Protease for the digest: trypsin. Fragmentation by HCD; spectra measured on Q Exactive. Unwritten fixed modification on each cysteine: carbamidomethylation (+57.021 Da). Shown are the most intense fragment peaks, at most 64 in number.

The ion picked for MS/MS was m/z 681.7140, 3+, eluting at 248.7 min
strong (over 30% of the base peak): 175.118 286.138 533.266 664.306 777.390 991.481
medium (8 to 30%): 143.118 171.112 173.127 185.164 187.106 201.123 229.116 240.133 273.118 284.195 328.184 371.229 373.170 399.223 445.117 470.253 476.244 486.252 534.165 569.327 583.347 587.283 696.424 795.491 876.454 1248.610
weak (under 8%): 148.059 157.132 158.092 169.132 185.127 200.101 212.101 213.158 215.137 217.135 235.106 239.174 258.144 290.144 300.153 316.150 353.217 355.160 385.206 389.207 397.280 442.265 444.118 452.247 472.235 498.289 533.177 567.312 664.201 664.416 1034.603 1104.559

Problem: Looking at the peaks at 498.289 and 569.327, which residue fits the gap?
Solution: The residue mass of alanine (A) is 71.037, which matches the gap of 71.038.

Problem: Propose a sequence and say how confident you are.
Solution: VADIVAILGSIDVIMGSVDR - high

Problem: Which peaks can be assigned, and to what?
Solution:
mz,ion
143.118,a2+
157.132,internal AI-CO
158.092,y1-NH3+
171.112,b2+
173.127,internal SI-CO
175.118,y1+
185.127,internal AI
185.164,internal IV-CO
187.106,internal SV
201.123,internal SI
213.158,internal IV
229.116,internal DI
258.144,a3+
273.118,y2-NH3+
284.195,internal IVA
286.138,b3+
290.144,y2+
300.153,internal ADI
316.150,internal SID
328.184,internal DIV
371.229,a4+
373.170,internal GSID
389.207,y3+
397.280,internal IVAI
399.223,b4+
476.244,y4+
498.289,b5+
533.266,y5+
569.327,b6+
664.306,y6+
777.390,y7+
795.491,b8+
876.454,y8+
991.481,y9+
1104.559,y10+
1248.610,y12+

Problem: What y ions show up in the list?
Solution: y1, y2, y3, y4, y5, y6, y7, y8, y9, y10 and y12.

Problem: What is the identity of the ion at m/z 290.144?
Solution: What appears at m/z 290.144 is y2+, namely the last 2 residues (DR), charge 1+.

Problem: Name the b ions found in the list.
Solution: b2, b3, b4, b5, b6 and b8.